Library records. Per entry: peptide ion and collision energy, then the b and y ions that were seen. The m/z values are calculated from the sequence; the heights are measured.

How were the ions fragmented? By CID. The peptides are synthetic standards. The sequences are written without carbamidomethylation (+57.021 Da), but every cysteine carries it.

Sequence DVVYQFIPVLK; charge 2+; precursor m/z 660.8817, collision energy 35
215.103/20 [b2] 260.197/40 [y2] 314.171/120 [b3] 359.265/20 [y3] 422.768/20 [y7^2]
456.318/999 [y4] 477.234/80 [b4] 504.300/60 [y8^2] 553.834/140 [y9^2] 569.402/260 [y5]
603.368/30 [y10^2] 605.293/170 [b5] 716.471/519 [y6] 752.361/160 [b6] 844.529/440 [y7]
865.445/549 [b7] 962.498/10 [b8] 1007.592/300 [y8] 1061.567/40 [b9] 1106.661/70 [y9]
1174.651/80 [b10]

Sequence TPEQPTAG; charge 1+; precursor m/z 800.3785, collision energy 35
248.124/30 [y3] 328.150/60 [b3] 345.177/420 [y4] 456.209/999 [b4] 473.235/90 [y5]
553.262/30 [b5] 602.278/60 [y6] 654.309/200 [b6] 699.331/90 [y7] 725.346/440 [b7]

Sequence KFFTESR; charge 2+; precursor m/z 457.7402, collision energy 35
175.119/10 [y1] 262.151/420 [y2] 262.647/30 [b4^2] 276.171/90 [b2] 391.194/90 [y3]
393.693/20 [y6^2] 423.239/40 [b3] 492.241/160 [y4] 639.310/779 [y5] 653.329/180 [b5]
786.378/999 [y6]

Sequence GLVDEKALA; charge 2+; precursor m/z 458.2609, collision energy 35
171.113/190 [b2] 203.139/60 [y2] 270.181/220 [b3] 357.195/20 [b7^2] 373.208/509 [y7^2]
385.208/100 [b4] 402.271/60 [y4] 413.737/999 [b8^2] 429.750/50 [y8^2] 514.251/70 [b5]
531.314/120 [y5] 642.346/40 [b6] 646.341/609 [y6] 713.383/190 [b7] 745.409/480 [y7]
826.467/370 [b8]

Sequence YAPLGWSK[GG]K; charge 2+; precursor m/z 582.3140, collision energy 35
235.108/20 [b2] 416.737/10 [y6^2] 445.245/20 [b4] 465.264/999 [y7^2] 476.283/30 [y3]
500.782/30 [y8^2] 502.266/20 [b5] 662.362/30 [y4] 688.345/20 [b6] 719.383/80 [y5]
832.468/10 [y6] 929.520/80 [y7]

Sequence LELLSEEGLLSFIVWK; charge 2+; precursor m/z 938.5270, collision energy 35
333.192/290 [y2] 356.218/100 [b3] 432.261/270 [y3] 469.302/60 [b4] 531.821/30 [y9^2]
545.345/250 [y4] 556.334/10 [b5] 685.377/80 [b6] 692.413/380 [y5] 704.380/20 [y12^2]
760.922/50 [y13^2] 779.445/999 [y6] 814.419/150 [b7] 817.464/160 [y14^2] 871.441/130 [b8]
881.985/90 [y15^2] 892.529/619 [y7] 984.525/330 [b9] 1005.613/140 [y8] 1062.635/589 [y9]
1097.609/470 [b10] 1184.641/190 [b11] 1191.677/340 [y10] 1320.720/180 [y11] 1331.709/90 [b12]
1407.752/440 [y12] 1444.793/390 [b13] 1520.836/100 [y13] 1543.862/220 [b14] 1633.920/70 [y14]
1729.941/140 [b15]

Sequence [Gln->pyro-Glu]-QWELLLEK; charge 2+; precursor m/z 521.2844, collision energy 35
147.113/50 [y1] 251.665/20 [y4^2] 276.155/519 [y2] 298.119/20 [b2] 308.207/10 [y5^2]
372.729/180 [y6^2] 389.239/999 [y3] 427.161/20 [b3] 465.768/50 [y7^2] 502.324/40 [y4]
653.329/749 [b5] 766.413/849 [b6] 895.456/769 [b7]

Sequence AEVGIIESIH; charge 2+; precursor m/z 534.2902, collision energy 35
201.087/320 [b2] 269.161/30 [y2] 300.155/220 [b3] 356.193/180 [y3] 357.177/130 [b4]
434.250/789 [y8^2] 470.261/619 [b5] 485.235/350 [y4] 498.772/20 [y9^2] 583.345/250 [b6]
598.320/999 [y5] 711.404/150 [y6] 712.388/200 [b7] 768.425/669 [y7] 799.420/30 [b8]
867.493/430 [y8] 912.504/20 [b9]

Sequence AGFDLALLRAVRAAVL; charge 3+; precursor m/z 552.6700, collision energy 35
231.170/40 [y2] 276.134/40 [b3] 391.161/70 [b4] 428.280/70 [y8^2] 479.279/140 [b9^2]
484.822/150 [y9^2] 504.245/130 [b5] 514.798/20 [b10^2] 529.346/40 [y5] 541.364/120 [y10^2]
575.282/50 [b6] 576.882/519 [y11^2] 628.414/30 [y6] 633.424/330 [y12^2] 642.383/20 [b12^2]
688.366/40 [b7] 690.938/609 [y13^2] 699.451/230 [y7] 713.420/160 [b14^2] 762.954/889 [b15^2]
764.472/999 [y14^2] 792.983/430 [y15^2] 801.451/20 [b8]

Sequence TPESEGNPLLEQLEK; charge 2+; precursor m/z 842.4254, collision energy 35
276.155/20 [y2] 328.150/40 [b3] 389.239/40 [y3] 415.182/20 [b4] 517.298/110 [y4]
544.225/60 [b5] 601.246/20 [b6] 646.341/240 [y5] 678.854/40 [y12^2] 715.289/180 [b7]
743.375/20 [y13^2] 759.425/180 [y6] 791.902/220 [y14^2] 812.342/10 [b8] 872.509/40 [y7]
925.426/60 [b9] 969.562/999 [y8] 1038.510/100 [b10] 1083.604/140 [y9] 1140.626/450 [y10]
1167.553/90 [b11] 1269.668/120 [y11] 1295.611/40 [b12] 1356.701/240 [y12] 1408.695/40 [b13]
1485.743/70 [y13] 1537.738/60 [b14]

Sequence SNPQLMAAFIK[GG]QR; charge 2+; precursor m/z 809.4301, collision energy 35
303.178/90 [y2] 427.194/40 [b4] 474.275/10 [y7^2] 540.278/130 [b5] 545.315/450 [y3]
596.337/10 [y9^2] 658.399/330 [y4] 660.366/30 [y10^2] 671.318/140 [b6] 708.893/999 [y11^2]
722.374/20 [b12^2] 742.355/180 [b7] 765.914/40 [y12^2] 805.468/70 [y5] 813.392/20 [b8]
876.505/380 [y6] 947.542/390 [y7] 960.461/160 [b9] 1073.545/150 [b10] 1078.583/350 [y8]
1191.667/120 [y9] 1315.683/50 [b11] 1319.725/20 [y10] 1416.778/20 [y11] 1443.741/40 [b12]

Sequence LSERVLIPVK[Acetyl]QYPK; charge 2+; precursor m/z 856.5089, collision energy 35
244.166/30 [y2] 407.229/50 [y3] 454.782/10 [b8^2] 486.267/20 [b4] 507.803/10 [y8^2]
535.287/40 [y4] 585.336/20 [b5] 589.369/30 [b10^2] 653.398/20 [b11^2] 691.930/110 [y11^2]
698.420/130 [b6] 705.393/80 [y5] 734.930/50 [b12^2] 756.451/30 [y12^2] 783.456/170 [b13^2]
799.967/20 [y13^2] 804.461/10 [y6] 811.504/999 [b7] 901.514/709 [y7] 908.556/20 [b8]
1007.625/120 [b9] 1014.598/100 [y8] 1127.682/30 [y9] 1177.730/160 [b10] 1226.751/30 [y10]
1305.789/190 [b11] 1468.852/480 [b12]

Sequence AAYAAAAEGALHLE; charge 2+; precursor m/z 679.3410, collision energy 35
261.145/379 [y2] 306.145/42 [b3] 377.182/63 [b4] 384.698/21 [y7^2] 398.203/400 [y3]
420.217/53 [y8^2] 448.219/137 [b5] 491.254/147 [y10^2] 511.287/200 [y4] 519.256/263 [b6]
526.772/42 [y11^2] 549.272/652 [b12^2] 582.325/221 [y5] 590.293/263 [b7] 605.814/536 [b13^2]
608.304/200 [y12^2] 639.346/536 [y6] 719.336/358 [b8] 768.389/337 [y7] 776.357/189 [b9]
839.426/294 [y8] 847.394/179 [b10] 910.463/231 [y9] 960.479/379 [b11] 981.500/137 [y10]
1052.537/53 [y11] 1097.537/999 [b12] 1210.621/147 [b13]

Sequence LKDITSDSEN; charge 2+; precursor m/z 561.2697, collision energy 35
242.186/151 [b2] 262.103/71 [y2] 329.692/20 [b6^2] 349.135/202 [y3] 357.213/151 [b3]
387.206/10 [b7^2] 430.722/373 [b8^2] 464.162/182 [y4] 470.297/868 [b4] 495.243/343 [b9^2]
504.728/182 [y9^2] 551.194/959 [y5] 571.345/454 [b5] 652.242/939 [y6] 658.377/242 [b6]
765.326/61 [y7] 773.404/323 [b7] 860.436/141 [b8] 880.353/262 [y8] 989.479/999 [b9]
1008.448/61 [y9]